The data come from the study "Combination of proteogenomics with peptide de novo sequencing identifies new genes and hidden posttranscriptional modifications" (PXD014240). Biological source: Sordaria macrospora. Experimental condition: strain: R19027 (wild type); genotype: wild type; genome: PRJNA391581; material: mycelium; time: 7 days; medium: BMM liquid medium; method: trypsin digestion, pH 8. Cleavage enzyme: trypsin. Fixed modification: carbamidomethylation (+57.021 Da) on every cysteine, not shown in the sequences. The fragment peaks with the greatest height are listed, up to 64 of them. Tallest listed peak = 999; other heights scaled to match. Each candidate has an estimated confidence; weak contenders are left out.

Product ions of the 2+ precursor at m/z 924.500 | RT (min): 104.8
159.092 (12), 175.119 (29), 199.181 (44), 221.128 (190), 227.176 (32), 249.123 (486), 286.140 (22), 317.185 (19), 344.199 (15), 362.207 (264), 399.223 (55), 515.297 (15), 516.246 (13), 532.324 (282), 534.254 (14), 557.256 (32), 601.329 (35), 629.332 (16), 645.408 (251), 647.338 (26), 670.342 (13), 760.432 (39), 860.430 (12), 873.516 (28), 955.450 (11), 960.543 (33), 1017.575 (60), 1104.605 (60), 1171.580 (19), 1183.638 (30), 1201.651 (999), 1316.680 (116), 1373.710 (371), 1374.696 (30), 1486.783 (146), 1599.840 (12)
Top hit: TFILGDPSGSLDIPFLR, 0.99
Molecular formula: C86H134N20O25 | Calculated mass: 1846.9829 Da | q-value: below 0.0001 | Source protein: Condensin complex subunit 2 (SMACR_00613, A0A8S8ZHB1) | Organism: Sordaria macrospora | Neutral mass: 1846.985 Da | Order taken from the database: T1-F2, G5-D6, P14-L16
Assigned peaks:
| m/z | ion |
|---|---|
| 1201.651 | y11 |
| 249.123 | b2 |
| 1373.710 | y13 |
| 532.324 | y4 |
| 362.207 | b3 |
| 645.408 | y5 |
| 221.128 | a2 |
| 1486.783 | y14 |
| 1316.680 | b13 |
| 1017.575 | y9 |
| 1104.605 | y10 |
| 399.223 | internal-ILGD |
| 199.181 | internal-IL-CO |
| 760.432 | y6 |
| 601.329 | y11^2+ |
| 960.543 | y8 |
| 557.256 | internal-PSGSLD |
| 227.176 | internal-IL |
| 1183.638 | y11-H2O |
| 175.119 | y1 |
| 873.516 | y7 |
| 647.338 | b6 |
| 286.140 | internal-LGD |
| 629.332 | b6-H2O |
| 515.297 | y4-NH3 |
| 344.199 | b3-H2O |